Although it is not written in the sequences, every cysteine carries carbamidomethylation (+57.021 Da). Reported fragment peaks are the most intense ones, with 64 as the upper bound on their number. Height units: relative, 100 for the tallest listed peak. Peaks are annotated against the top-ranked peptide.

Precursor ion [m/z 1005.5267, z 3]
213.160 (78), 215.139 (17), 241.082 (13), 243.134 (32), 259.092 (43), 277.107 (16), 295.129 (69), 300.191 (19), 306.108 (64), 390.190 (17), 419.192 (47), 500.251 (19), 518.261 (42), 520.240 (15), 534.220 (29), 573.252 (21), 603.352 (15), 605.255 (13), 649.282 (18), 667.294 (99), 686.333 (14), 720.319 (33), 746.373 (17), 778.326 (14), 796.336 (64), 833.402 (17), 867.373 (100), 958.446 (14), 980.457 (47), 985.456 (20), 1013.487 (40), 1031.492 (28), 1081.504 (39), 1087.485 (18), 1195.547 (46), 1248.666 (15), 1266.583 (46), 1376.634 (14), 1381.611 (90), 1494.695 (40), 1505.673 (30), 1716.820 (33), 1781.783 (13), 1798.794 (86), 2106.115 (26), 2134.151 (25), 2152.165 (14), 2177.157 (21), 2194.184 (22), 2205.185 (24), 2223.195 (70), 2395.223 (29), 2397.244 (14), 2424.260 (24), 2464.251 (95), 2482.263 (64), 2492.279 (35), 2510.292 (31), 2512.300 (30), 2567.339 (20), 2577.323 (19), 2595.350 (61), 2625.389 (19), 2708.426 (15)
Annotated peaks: 259.092: y2-H2O, 277.107: y2, 390.190: y3, 1013.487: b8-H2O, 1031.492: b8, 2512.300: b22, 2625.389: b23
Suggested sequence: M(+15.99)YDNILHKPLSLRP(+15.99)GVSLTAWSILEE
P(correct): 20%
Close rivals: M(+15.99)YDNILHKPLSLRPGVSLTAW(+15.99)SILEE (confidence 10%)
Precursor neutral mass: 3013.558 Da

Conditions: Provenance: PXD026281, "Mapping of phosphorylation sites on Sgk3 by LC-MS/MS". The sample originates from Homo sapiens. Experimental condition: strain: HEK 293T cells (expression host); material: purified recombinant Sgk3 protein; extract: GluC digest. Proteins were proteolysed with Glu-C. Mass spectrometer used: Q Exactive. The peak lists were processed by MaxQuant, which moves fragments of known charge to their 1+ m/z.